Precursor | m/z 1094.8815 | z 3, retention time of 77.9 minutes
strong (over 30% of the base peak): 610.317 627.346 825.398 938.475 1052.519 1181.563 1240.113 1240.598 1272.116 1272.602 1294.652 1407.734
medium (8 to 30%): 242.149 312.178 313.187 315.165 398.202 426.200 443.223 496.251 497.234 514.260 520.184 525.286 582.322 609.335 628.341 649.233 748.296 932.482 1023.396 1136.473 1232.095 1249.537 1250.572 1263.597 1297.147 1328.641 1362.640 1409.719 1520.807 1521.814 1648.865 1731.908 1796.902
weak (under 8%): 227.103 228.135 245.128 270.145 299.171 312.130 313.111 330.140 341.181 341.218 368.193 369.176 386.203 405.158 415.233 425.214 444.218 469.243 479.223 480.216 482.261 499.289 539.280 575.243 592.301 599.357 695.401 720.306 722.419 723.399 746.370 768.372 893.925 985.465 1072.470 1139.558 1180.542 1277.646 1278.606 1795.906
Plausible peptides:
1. ALQSNIIPFC(cam)DEVM(ox)QLLLENLGNENVHR 99%
Mods: carbamidomethylation on C10 and oxidation on M14
Formula: C141H228N40O46S2
Theoretical neutral mass: 3281.6173 Da
Precursor error: +1.6 ppm
Protein match: Importin subunit beta-1 (KPNB1, Q14974)
Residues: 680-707
Precursor neutral mass: 3281.623 Da
Stretches of unproven order: A1-Q3, S4-N5, P8-V13, N23-E24, N25-V26, H27-R28
Peak annotations: 312.178: y2+, 525.286: y4+, 768.372: y6+, 825.398: y7+, 938.475: y8+, 1052.519: y9+, 1181.563: y10+, 1294.652: y11+, 1407.734: y12+, 1520.807: y13+, 1648.865: y14+, 1795.906: y15+, 1272.116: y21++, 1328.641: y22++, 313.187: b3+, 514.260: b5+, 627.346: b6+, 1731.908: y15-CH4SO+, 1263.597: y21-NH3++, 496.251: b5-H2O+, 497.234: b5-NH3+, 609.335: b6-H2O+, 610.317: b6-NH3+, 722.419: b7-H2O+, 723.399: b7-NH3+, 228.135: internal NI, 242.149: internal LQ, 245.128: internal PF, 312.130: internal QSN-H2O, 315.165: internal SNI, 330.140: internal QSN, 341.218: internal NII, 405.158: internal PFC(cam), 443.223: internal LQSN, 480.216: internal ENVH, 520.184: internal PFC(cam)D, 748.296: internal PFC(cam)DEV, 1521.814: y13+ iso1, 1796.902: y15+ iso1

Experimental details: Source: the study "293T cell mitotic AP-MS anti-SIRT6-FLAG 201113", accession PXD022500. Origin (species): Homo sapiens. Sample details: strain: HEK293T; material: cells; treatment: paclitaxel (mitotic arrest); time: mitosis; medium: DMEM with 10% fetal bovine serum; extract: anti-FLAG immunoprecipitation, in-gel digest. Protease used: trypsin. Acquisition details: instrument Q Exactive HF, fragmentation HCD.